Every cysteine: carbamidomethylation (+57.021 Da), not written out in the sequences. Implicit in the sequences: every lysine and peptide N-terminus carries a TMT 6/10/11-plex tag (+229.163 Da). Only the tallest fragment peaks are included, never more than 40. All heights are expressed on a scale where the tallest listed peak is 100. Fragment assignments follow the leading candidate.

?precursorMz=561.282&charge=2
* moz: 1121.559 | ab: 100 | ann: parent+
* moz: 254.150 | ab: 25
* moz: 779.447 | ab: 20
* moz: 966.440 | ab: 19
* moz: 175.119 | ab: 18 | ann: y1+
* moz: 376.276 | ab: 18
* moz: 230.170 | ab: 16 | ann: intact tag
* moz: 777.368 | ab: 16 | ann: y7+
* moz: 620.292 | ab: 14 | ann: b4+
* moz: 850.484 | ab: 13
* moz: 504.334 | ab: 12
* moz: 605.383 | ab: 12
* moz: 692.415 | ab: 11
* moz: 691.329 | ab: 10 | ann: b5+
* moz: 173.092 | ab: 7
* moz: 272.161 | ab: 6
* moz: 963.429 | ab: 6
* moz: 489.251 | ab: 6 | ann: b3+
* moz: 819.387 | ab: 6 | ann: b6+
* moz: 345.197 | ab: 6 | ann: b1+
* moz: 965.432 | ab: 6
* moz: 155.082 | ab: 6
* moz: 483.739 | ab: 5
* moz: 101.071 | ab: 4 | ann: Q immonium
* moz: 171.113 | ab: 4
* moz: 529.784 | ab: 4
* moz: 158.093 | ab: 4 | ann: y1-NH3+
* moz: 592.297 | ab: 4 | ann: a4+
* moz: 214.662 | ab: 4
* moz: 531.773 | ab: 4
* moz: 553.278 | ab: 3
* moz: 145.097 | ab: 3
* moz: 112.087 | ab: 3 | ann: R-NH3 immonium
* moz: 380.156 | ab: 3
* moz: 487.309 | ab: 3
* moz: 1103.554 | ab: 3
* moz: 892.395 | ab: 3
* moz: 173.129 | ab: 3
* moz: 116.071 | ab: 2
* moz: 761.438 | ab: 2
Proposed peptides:
- DSGMAQQR, 0.99
Taxon: Homo sapiens | Residues the ladder does not order: S2-G3

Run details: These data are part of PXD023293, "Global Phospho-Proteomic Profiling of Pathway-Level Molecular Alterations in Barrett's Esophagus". Organism: Homo sapiens. Conditions of this sample: material: esophageal biopsy; multiplexed: Barrett's esophagus, paired adjacent normal and non-Barrett's control biopsies. Cleaved with trypsin. The spectra were recorded on Q Exactive HF-X. These are deconvoluted peaks, so an ion of higher charge, the precursor included, can appear at its 1+ m/z.